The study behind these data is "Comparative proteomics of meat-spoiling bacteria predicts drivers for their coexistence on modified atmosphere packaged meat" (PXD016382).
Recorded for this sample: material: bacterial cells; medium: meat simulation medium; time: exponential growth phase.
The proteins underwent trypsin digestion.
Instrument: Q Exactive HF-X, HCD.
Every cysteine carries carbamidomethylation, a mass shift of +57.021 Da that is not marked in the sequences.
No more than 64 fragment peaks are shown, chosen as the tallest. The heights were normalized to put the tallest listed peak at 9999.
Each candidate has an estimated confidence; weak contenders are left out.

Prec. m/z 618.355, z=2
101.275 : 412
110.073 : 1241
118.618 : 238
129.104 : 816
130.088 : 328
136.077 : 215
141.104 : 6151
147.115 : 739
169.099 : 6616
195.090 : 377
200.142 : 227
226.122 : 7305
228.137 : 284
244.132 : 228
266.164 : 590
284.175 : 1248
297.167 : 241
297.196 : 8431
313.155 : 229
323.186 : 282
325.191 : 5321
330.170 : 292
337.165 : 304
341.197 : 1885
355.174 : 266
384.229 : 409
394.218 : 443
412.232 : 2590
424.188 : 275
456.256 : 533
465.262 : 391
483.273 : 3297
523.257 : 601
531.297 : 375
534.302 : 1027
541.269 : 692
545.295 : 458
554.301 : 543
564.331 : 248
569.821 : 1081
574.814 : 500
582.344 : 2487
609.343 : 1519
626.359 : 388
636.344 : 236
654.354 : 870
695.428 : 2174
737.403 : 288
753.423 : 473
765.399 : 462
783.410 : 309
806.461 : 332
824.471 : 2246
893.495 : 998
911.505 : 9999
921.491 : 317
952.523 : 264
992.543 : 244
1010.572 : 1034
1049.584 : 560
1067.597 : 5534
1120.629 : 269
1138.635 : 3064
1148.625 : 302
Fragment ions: y1 = 147.115 | y2 = 284.175 | y3 = 341.197 | y4 = 412.232 | y5 = 483.273 | y6 = 582.344 | y7 = 695.428 | y8 = 824.471 | y9 = 911.505 | y9^2 = 456.256 | y10 = 1010.572 | y11 = 1067.597 | y11^2 = 534.302 | y12 = 1138.635 | y12^2 = 569.821 | b2 = 169.099 | b3 = 226.122 | b4 = 325.191 | b6 = 541.269 | b7 = 654.354 | b8 = 753.423 | b11 = 952.523 | b12^2 = 545.295 | y1-H2O = 129.104 | y1-NH3 = 130.088 | y2-H2O = 266.164 | y3-H2O = 323.186 | y8-H2O = 806.461 | y9-H2O = 893.495 | y11-H2O = 1049.584 | y12-H2O = 1120.629 | b5-H2O = 394.218 | b6-H2O = 523.257 | b7-H2O = 636.344 | a2 = 141.104 | a4 = 297.196 | a7 = 626.359 | p-H2O^2 = 609.343 | int GH = 195.090 | int AGV = 228.137 | int GVS = 244.132 | int SEL = 330.170 | int AAGH = 337.165 | immonium H = 110.073
Sequences that fit:
* PAGVSELVAAGHK, probability 0.90
Formula: C54H90N16O17
Monoisotopic mass: 1234.6670 Da
Cleavages seen: 12 of 12
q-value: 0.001
Organism: Carnobacterium maltaromaticum
Neutral mass: 1234.695 Da
Peptide ends: one end was not made by the enzyme
Order taken from the database: none